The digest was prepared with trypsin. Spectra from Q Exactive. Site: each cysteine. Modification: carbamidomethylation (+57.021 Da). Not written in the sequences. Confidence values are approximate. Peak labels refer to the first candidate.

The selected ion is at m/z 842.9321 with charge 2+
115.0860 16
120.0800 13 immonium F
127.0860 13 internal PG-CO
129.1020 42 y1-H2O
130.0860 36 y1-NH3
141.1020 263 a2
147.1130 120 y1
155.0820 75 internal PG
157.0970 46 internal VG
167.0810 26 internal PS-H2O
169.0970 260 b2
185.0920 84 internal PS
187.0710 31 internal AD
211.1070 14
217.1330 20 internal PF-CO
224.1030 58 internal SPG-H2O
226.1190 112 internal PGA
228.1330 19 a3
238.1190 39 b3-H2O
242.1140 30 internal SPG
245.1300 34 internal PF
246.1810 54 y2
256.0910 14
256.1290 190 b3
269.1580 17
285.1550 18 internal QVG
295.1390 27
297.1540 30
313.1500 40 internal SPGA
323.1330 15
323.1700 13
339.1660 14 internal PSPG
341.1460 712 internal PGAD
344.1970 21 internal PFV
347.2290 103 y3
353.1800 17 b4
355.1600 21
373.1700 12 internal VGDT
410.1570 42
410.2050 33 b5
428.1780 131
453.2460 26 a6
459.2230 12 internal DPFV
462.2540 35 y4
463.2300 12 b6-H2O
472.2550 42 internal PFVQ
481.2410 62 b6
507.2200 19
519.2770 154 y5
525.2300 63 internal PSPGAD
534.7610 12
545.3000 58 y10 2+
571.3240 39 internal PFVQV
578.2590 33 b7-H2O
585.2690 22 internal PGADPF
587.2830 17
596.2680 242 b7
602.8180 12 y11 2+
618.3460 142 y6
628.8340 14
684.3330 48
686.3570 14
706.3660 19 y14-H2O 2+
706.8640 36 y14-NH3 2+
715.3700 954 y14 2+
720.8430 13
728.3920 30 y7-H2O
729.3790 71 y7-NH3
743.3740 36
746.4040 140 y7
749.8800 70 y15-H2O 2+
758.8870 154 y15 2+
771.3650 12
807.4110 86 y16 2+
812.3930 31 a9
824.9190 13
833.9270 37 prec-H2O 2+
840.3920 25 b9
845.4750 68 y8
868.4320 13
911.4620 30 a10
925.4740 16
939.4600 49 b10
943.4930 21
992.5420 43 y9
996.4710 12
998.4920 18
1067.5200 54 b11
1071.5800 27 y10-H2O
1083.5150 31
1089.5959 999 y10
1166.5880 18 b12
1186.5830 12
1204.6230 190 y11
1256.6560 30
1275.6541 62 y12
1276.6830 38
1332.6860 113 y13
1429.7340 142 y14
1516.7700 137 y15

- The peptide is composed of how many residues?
  It has 17 residues.

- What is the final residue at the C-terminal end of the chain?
  Lysine, written K.

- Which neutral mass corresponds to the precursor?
  Applying (m/z − 1.00728) × 2 yields 1683.850 Da.

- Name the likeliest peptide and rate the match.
  APSPGADPFVQVGDTVK
Certainty: secure
Other contenders: -

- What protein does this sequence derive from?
  Biotin carboxyl carrier protein of acetyl-CoA carboxylase (accB, A0AAW9D1G6, Burkholderia thailandensis), residues 95 to 111.